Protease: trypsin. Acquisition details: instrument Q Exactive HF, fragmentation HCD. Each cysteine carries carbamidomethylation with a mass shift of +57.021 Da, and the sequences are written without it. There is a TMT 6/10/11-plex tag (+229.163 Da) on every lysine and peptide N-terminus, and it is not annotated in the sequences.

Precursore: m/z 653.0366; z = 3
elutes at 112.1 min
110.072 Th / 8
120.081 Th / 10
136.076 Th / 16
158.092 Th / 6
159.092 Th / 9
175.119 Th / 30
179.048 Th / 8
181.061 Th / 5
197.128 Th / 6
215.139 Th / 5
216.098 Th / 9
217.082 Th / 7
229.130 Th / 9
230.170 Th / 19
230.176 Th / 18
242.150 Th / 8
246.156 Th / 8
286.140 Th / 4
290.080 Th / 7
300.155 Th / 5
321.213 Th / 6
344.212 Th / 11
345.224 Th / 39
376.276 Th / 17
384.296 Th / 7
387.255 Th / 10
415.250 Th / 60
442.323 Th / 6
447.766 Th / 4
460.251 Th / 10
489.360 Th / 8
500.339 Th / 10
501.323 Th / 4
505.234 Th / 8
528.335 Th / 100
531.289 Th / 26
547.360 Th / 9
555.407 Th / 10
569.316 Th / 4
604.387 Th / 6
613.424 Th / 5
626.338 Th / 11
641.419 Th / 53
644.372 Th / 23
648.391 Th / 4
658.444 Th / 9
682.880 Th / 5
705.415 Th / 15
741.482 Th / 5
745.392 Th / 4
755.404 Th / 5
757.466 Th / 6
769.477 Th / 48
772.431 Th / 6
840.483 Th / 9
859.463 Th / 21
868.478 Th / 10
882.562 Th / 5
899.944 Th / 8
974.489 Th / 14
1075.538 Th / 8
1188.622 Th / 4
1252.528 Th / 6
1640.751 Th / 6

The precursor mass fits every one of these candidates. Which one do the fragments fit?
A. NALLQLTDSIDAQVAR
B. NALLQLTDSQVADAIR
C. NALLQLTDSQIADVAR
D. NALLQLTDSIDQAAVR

Option: C; peptide: NALLQLTDSQIADVAR.

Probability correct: 0.99
Fragment matches: 158.092 y(1)-NH3+, 175.119 y(1)+, 197.128 int(LT-H2O), 215.139 int(LT), 216.098 int(SQ), 217.082 int(TD), 229.130 y(2)-NH3+, 230.170 tag ion, 242.150 int(LQ), 246.156 y(2)+, 286.140 int(ADV), 300.155 int(IAD), 344.212 b(1)+, 345.224 y(3)+, 387.255 a(2)+, 415.250 b(2)+, 460.251 y(4)+, 500.339 a(3)+, 528.335 b(3)+, 531.289 y(5)+, 613.424 a(4)+, 641.419 b(4)+, 644.372 y(6)+, 741.482 a(5)+, 755.404 y(7)-NH3+, 769.477 b(5)+, 772.431 y(7)+, 859.463 y(8)+, 882.562 b(6)+, 974.489 y(9)+, 1075.538 y(10)+, 1188.622 y(11)+